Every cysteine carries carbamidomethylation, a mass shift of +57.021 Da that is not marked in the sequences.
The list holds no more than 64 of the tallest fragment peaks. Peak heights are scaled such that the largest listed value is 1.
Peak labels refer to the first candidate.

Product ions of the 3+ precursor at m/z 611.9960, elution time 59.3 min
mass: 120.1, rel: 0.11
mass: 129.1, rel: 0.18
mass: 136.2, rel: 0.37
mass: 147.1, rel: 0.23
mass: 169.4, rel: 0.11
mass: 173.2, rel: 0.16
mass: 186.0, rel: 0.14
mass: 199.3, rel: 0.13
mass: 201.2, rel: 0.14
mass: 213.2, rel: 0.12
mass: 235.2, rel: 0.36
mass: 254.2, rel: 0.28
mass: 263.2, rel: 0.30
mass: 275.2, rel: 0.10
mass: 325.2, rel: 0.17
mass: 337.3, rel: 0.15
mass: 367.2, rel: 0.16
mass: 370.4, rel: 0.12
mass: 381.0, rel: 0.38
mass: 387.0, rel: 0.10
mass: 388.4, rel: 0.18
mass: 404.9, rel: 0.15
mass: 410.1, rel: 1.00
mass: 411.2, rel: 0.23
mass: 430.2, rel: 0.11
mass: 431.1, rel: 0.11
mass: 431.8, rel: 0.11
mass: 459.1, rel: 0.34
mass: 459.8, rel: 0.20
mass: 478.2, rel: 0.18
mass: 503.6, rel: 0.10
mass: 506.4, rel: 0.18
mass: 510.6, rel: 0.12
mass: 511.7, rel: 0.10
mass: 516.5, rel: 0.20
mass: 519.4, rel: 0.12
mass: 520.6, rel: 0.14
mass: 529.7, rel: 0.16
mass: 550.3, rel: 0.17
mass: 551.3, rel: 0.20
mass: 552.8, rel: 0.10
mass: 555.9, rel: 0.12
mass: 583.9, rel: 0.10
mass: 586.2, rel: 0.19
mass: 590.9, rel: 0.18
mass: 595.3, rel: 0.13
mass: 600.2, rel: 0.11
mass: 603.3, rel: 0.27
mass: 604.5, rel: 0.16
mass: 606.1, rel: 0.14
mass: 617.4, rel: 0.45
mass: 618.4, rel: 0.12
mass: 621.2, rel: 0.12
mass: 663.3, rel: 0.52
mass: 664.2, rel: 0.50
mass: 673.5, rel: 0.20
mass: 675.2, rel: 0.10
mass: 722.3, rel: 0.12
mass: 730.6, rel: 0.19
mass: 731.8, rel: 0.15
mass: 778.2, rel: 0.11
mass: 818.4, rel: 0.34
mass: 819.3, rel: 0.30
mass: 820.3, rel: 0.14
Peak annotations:
621.2 y5
722.3 y6 +T
459.8 y8 2+ +VP
550.3 b5
663.3 b6 +L
381.0 b7 2+ +P
430.2 b8 2+ +V
459.1 b9 2+ +G
603.3 y5-H2O
606.1 parent-H2O 3+
Best hit: HLEGLLPVGVPTTDTQ[Deamidated]R (90%)
Chemical formula: C80H132N22O27; Error: +1.6 ppm; Intensity explained: 19%; Cleavages seen: 7 of 16; Source protein: Sodium-coupled neutral amino acid transporter 3 (Slc38a3, Q9DCP2); Location: 18-34; Taxon: Mus musculus; Observed mass: 1832.966 Da; Order not fixed by the main ion series: H1-L5, V10-P11, T13-R17

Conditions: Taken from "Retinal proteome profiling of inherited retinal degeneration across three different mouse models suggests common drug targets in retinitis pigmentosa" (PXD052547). This sample is of Mus musculus origin. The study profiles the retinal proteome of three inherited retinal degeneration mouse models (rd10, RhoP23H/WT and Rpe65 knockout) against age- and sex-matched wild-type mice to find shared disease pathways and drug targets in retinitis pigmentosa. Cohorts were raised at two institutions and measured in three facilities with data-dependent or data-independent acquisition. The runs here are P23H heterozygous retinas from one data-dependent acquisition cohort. Sample details: material: retina; genotype: RhoP23H/WT heterozygous; health: retinitis pigmentosa model (autosomal dominant). The protein sample was treated with trypsin for digestion. The fragmentation method was HCD, and the measurements were made on Orbitrap Fusion Lumos. Low-resolution MS/MS; allow 0.5 m/z on fragment masses.